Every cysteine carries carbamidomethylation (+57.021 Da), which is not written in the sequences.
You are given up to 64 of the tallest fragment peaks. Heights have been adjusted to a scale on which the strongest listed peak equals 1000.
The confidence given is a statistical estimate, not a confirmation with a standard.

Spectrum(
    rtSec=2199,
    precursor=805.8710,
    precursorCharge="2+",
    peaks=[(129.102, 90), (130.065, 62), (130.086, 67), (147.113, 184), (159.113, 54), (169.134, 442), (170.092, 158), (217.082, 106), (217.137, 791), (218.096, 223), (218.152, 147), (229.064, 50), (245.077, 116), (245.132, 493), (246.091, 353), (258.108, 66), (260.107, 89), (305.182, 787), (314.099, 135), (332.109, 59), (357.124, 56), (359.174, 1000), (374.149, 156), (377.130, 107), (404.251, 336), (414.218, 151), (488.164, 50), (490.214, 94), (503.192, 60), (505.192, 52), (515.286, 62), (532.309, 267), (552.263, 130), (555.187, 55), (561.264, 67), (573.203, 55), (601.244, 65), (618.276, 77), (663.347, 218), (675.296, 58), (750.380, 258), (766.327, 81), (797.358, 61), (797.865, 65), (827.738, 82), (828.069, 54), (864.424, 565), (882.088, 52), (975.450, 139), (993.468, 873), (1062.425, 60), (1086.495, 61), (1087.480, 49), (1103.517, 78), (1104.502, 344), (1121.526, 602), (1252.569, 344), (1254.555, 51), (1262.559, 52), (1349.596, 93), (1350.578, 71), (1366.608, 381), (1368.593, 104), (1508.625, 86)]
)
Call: IMNMQENSMQVSAK
Estimated probability: 99%
Lower-ranked matches: none in contention
Calculated mass: 1609.7262 Da | Precursor mass error: +0.8 ppm | Matched intensity: 80% | From protein: Glypican-6 (GPC6, Q9Y625) | Species: Homo sapiens | Precursor neutral mass: 1609.727 Da
Peak assignments:
  147.113 y1
  218.152 y2
  305.182 y3
  404.251 y4
  532.309 y5
  663.347 y6
  750.380 y7
  864.424 y8
  993.468 y9
  1121.526 y10
  561.264 y10^2+
  1252.569 y11
  1366.608 y12
  245.132 b2
  359.174 b3
  490.214 b4
  618.276 b5
  129.102 y1-18
  130.086 y1-17
  515.286 y5-17
  975.450 y9-18
  1103.517 y10-18
  1104.502 y10-17
  552.263 y10-18^2+
  675.296 y12-17^2+
  601.244 b5-17
  217.137 a2
  797.358 parent-17^2+
  218.096 int MN-28
  246.091 int MN
  258.108 int QE
  260.107 int MQ
  374.149 int NMQ
  377.130 int MNM
  503.192 int NMQE
  505.192 int MNMQ
  797.865 parent-17^2+ isotope

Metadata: The specimen is from Homo sapiens. The method of fragmentation was HCD.